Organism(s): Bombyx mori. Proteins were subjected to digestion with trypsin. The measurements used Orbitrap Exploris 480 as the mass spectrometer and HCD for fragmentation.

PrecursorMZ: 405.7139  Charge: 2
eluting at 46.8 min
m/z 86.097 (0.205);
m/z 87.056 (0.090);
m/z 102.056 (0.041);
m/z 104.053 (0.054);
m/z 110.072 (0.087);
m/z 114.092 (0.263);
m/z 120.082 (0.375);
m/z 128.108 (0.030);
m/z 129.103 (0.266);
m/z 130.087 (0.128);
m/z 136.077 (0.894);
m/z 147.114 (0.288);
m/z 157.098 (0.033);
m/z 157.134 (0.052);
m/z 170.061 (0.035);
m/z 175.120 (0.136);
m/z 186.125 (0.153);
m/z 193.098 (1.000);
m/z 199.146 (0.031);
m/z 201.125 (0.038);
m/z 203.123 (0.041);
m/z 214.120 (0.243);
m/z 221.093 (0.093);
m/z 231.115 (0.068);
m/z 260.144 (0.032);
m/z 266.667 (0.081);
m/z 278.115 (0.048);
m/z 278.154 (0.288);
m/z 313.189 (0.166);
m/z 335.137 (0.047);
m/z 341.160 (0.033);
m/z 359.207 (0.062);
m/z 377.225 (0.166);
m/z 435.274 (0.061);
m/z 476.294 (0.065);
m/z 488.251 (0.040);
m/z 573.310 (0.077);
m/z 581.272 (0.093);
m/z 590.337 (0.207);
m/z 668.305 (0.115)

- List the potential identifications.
  GYNVVMK, probability 0.99

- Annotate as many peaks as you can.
  immonium N 87.06, immonium M 104.05, y1-H2O 129.10, y1-NH3 130.09, immonium Y 136.08, y1 147.11, internal NV-CO 186.13, a2 193.10, internal VV 199.15, internal NV 214.12, b2 221.09, y2-H2O 260.14, internal YN 278.12, y2 278.15, internal NVV 313.19, b3 335.14, y3 377.23, y4 476.29, y5-NH3 573.31, y5 590.34

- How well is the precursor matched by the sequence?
  Calculated m/z: 405.7126; error: +3.3 ppm.

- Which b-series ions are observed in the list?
  b2 and b3.

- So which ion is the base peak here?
  m/z 193.098 corresponds to a2, i.e. the first 2 residues (GY), charge 1+, minus CO.

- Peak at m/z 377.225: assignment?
  The peak at m/z 377.225 belongs to y3, i.e. the last 3 residues (VMK), charge 1+.